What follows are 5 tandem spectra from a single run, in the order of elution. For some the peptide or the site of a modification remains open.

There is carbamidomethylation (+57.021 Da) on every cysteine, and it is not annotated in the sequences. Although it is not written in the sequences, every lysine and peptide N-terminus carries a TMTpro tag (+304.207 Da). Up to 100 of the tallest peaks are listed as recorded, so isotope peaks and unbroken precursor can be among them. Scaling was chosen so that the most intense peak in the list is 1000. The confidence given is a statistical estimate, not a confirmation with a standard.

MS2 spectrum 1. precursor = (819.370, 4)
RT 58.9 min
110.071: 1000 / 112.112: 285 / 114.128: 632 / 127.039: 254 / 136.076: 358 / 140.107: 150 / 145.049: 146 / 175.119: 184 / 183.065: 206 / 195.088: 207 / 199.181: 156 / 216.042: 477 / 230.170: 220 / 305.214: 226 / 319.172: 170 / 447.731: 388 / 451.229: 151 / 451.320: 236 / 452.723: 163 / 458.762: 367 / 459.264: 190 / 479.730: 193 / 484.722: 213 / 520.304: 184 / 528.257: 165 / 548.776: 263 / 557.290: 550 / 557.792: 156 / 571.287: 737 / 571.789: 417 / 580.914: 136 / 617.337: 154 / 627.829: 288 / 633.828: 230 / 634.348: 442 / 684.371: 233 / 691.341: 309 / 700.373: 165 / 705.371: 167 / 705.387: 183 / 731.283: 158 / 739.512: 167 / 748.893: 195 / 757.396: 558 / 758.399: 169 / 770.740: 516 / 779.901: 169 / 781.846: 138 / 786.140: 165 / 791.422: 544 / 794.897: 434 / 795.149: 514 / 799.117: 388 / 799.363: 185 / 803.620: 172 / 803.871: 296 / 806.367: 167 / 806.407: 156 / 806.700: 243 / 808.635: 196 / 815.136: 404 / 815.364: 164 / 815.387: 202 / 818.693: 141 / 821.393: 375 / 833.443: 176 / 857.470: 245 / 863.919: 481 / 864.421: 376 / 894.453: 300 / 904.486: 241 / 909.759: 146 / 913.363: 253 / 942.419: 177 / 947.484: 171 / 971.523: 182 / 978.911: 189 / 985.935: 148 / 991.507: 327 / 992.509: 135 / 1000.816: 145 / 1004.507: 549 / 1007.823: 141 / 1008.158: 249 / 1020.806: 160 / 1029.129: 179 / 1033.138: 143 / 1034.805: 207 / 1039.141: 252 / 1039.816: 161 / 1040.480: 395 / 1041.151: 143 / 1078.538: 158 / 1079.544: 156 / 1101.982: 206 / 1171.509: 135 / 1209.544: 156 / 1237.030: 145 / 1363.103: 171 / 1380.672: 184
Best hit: TNNAQNGHLLEDDY[Phospho]YSPHGM[Oxidation]LANGSR, low; else TNNAQNGHLLEDDYY[Phospho]SPHGM[Oxidation]LANGSR, very low
Same sequence; the site is what is uncertain.
Protein match: Protein TANC2 (TANC2, Q9HCD6)
Location: 1906-1931
Precursor neutral mass: 3273.451 Da
Interpreted peaks for the leading candidate:
ion	m/z
y1	175.119
y3	319.172
y6	617.337
y8	821.393
y9(2+)	479.730
y10(2+)	528.257
b2	520.304
b3	634.348
b4	705.387
b5	833.443
b6	947.484
b7	1004.507
b8(2+)	571.287
b9(2+)	627.829
b10(2+)	684.371
b11(2+)	748.893
b12(2+)	806.407
b13(2+)	863.919
y7-64	700.373
y8-64	757.396
y9-64	894.453
y9-64(2+)	447.731
y10-64	991.507
y11-64	1078.538
Imm-H	110.071
Imm-Y	136.076
Imm-Y(ph)	216.042
tag ion	305.214
b8(2+) isotope	571.789
y8-64 isotope	758.399
b13(2+) isotope	864.421
y10-64 isotope	992.509
y11-64 isotope	1079.544

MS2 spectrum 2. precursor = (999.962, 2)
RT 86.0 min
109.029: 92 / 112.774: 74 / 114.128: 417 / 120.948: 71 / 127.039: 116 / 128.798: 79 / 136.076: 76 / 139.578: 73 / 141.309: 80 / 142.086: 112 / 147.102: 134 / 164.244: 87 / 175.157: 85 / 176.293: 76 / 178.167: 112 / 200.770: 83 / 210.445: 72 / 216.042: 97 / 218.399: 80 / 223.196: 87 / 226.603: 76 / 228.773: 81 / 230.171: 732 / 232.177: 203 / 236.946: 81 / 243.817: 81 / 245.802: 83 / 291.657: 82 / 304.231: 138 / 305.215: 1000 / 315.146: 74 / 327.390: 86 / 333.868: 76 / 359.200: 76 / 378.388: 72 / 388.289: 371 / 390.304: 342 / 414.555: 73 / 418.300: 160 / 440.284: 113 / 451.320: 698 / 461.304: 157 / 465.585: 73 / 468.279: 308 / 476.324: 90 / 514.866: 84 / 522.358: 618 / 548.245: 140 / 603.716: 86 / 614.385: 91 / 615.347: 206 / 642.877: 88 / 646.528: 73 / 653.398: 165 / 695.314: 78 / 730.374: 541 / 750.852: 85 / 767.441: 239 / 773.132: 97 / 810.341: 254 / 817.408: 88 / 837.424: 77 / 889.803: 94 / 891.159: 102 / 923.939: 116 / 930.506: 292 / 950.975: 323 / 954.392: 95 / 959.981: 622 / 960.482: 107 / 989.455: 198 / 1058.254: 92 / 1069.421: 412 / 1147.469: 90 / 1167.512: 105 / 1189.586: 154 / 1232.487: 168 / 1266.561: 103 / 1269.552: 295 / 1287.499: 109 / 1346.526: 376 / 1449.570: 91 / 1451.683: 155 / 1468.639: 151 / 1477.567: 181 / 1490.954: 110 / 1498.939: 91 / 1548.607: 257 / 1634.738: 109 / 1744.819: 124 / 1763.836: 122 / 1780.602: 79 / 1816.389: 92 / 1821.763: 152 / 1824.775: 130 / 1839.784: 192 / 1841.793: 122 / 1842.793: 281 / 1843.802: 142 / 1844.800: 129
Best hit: Y[Phospho]FDSGDYNMAK, high
Intensity explained: 35%
Precursor neutral mass: 1997.909 Da
Interpreted peaks:
ion	m/z
y1	451.320
y2	522.358
y3	653.398
y4	767.441
y5	930.506
y8	1189.586
y10	1451.683
b1	548.245
b2	695.314
b3	810.341
b5	954.392
b6	1069.421
b7	1232.487
b8	1346.526
b9	1477.567
b10	1548.607
a9	1449.570
parent-98(2+)	950.975
Imm-Y	136.076
Imm-Y(ph)	216.042
tag ion	305.215

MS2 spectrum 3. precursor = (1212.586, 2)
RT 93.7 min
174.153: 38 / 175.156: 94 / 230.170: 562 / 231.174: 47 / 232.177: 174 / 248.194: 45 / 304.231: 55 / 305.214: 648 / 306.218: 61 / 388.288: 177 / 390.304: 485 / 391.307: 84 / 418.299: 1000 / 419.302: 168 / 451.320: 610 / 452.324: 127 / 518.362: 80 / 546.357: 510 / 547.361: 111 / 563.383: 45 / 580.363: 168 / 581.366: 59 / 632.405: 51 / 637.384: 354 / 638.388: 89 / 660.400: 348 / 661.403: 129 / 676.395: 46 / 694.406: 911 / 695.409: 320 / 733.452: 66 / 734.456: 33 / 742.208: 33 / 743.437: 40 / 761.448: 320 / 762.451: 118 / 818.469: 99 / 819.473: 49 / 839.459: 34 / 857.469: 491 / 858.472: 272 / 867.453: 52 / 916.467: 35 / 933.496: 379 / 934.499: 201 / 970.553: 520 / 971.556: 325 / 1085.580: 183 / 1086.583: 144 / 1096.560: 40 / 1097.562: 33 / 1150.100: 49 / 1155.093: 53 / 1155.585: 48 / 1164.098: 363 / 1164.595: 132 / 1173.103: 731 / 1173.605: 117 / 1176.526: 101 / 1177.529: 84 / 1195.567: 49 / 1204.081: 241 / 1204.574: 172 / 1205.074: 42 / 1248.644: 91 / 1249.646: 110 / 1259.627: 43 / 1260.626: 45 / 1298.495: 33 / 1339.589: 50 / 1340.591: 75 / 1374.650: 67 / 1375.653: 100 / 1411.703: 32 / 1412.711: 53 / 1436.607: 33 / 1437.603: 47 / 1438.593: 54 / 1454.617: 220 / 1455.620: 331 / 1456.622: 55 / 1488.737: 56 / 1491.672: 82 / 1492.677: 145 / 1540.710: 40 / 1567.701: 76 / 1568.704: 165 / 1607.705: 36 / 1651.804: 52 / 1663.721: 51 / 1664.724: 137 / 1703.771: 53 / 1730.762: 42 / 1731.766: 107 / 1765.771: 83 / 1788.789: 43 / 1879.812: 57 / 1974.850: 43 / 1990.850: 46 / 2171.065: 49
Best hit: IQNTGDY[Phospho]YDLYGGEK, high
Intensity explained: 73%
Protein match: Tyrosine-protein phosphatase non-receptor type 11 (PTPN11, Q06124)
Location: 56-70
Precursor neutral mass: 2423.157 Da
Interpreted peaks:
ion	m/z
y1	451.320
y2	580.363
y3	637.384
y4	694.406
y5	857.469
y6	970.553
y7	1085.580
y8	1248.644
y9	1491.672
y11	1663.721
b1	418.299
b2	546.357
b3	660.400
b4	761.448
b5	818.469
b6	933.496
b7	1176.526
b8	1339.589
b9	1454.617
b10	1567.701
b11	1730.762
y4-18	676.395
y5-18	839.459
b4-18	743.437
b6-17	916.467
b9-18	1436.607
a1	390.304
a2	518.362
a3	632.405
a4	733.452
parent-17(2+)	1204.081
tag ion	305.214
tag ion isotope	306.218
a1 isotope	391.307
b1 isotope	419.302
y1 isotope	452.324
b2 isotope	547.361
y2 isotope	581.366
y3 isotope	638.388
b3 isotope	661.403
y4 isotope	695.409
a4 isotope	734.456
b4 isotope	762.451
b5 isotope	819.473
y5 isotope	858.472
b6 isotope	934.499
y6 isotope	971.556
y7 isotope	1086.583
b7 isotope	1177.529
parent-17(2+) isotope	1204.574
parent-17(2+) 2nd isotope	1205.074
y8 isotope	1249.646
b8 isotope	1340.591
b9-18 isotope	1437.603
b9 isotope	1455.620
b9 2nd isotope	1456.622
y9 isotope	1492.677

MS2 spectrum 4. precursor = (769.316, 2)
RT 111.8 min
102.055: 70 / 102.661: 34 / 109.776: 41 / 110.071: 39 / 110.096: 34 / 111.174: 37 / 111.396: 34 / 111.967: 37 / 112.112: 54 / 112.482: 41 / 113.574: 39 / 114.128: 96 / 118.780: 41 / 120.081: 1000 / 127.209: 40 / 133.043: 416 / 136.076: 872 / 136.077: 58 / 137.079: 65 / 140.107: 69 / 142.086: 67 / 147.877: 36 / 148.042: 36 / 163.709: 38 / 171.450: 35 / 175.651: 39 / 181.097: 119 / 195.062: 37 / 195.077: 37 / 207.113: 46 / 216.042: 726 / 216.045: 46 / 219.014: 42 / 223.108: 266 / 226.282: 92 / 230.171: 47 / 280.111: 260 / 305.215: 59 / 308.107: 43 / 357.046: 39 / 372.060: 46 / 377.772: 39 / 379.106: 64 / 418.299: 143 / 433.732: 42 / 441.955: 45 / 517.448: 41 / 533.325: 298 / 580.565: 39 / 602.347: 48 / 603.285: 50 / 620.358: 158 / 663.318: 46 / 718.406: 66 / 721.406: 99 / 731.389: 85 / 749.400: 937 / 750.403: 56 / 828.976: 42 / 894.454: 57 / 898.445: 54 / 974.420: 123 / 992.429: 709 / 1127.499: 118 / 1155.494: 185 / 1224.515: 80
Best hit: LDSEY[Phospho]YCFG, high
Intensity explained: 76%
Protein match: Leucine rich adaptor protein 1-like (LURAP1L, Q8IV03)
Location: 220-228
Precursor neutral mass: 1536.617 Da
Interpreted peaks:
ion	m/z
y2	223.108
b1	418.299
b2	533.325
b3	620.358
b4	749.400
b5	992.429
b6	1155.494
b3-18	602.347
b4-18	731.389
b5-18	974.420
a4	721.406
a6	1127.499
int(CF-28)	280.111
int(CF)	308.107
Imm-E	102.055
Imm-F	120.081
Imm-C(cam)	133.043
Imm-Y	136.076
Imm-Y(ph)	216.042
tag ion	305.215
Imm-Y isotope	137.079
b4 isotope	750.403

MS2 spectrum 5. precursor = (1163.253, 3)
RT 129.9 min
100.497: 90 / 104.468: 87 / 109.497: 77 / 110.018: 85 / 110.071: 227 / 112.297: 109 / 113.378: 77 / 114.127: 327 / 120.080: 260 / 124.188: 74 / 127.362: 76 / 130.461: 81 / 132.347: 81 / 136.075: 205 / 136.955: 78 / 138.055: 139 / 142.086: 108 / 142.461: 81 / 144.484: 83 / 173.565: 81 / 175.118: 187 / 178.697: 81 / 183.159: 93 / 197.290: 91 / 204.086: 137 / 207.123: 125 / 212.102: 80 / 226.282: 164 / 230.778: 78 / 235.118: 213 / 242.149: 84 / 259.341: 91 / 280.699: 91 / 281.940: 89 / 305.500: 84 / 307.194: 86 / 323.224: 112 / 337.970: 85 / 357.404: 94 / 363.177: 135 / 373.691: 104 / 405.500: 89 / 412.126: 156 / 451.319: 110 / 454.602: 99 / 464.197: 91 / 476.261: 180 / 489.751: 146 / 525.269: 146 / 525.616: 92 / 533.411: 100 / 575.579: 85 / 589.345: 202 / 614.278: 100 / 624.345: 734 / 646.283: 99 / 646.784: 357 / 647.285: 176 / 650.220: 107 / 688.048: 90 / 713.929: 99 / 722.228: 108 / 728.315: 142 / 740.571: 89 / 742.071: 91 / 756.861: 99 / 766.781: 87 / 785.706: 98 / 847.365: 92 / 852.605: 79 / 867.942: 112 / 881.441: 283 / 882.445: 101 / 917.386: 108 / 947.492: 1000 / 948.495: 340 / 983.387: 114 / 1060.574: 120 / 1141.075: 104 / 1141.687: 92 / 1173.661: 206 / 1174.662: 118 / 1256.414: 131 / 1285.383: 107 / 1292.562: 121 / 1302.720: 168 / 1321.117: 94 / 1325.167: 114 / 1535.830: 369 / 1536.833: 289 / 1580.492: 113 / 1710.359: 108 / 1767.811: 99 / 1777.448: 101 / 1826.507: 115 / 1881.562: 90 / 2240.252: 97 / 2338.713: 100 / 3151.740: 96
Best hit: NSFNNPAY[Phospho]YVLEGVPHQLLPPEPPSPAR, fairly high
Intensity explained: 38%
Protein match: Phosphatidylinositol 3,4,5-trisphosphate 5-phosphatase 2 (INPPL1, O15357)
Location: 979-1006
Precursor neutral mass: 3486.737 Da
Interpreted peaks:
ion	m/z
y1	175.118
y6	624.345
y9	947.492
y10	1060.574
y11	1173.661
y14	1535.830
b5	881.441
b8	1292.562
int(PHQ)	363.177
int(PAY[Phospho])	412.126
int(PHQL)	476.261
int(PHQLL)	589.345
Imm-H	110.071
Imm-F	120.080
Imm-Y	136.075
b5 isotope	882.445
y9 isotope	948.495
y11 isotope	1174.662
y14 isotope	1536.833

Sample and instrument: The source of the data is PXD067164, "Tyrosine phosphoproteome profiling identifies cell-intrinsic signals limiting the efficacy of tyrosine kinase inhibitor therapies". Sampled organism(s): Homo sapiens. Recorded for this sample: material: cultured cancer cells; medium: RPMI-1640 with 10% FBS; extract: phosphotyrosine peptide immunoprecipitation then Fe-NTA enrichment. Protease: trypsin. Fragment spectra were generated by HCD and measured on Orbitrap Exploris 480.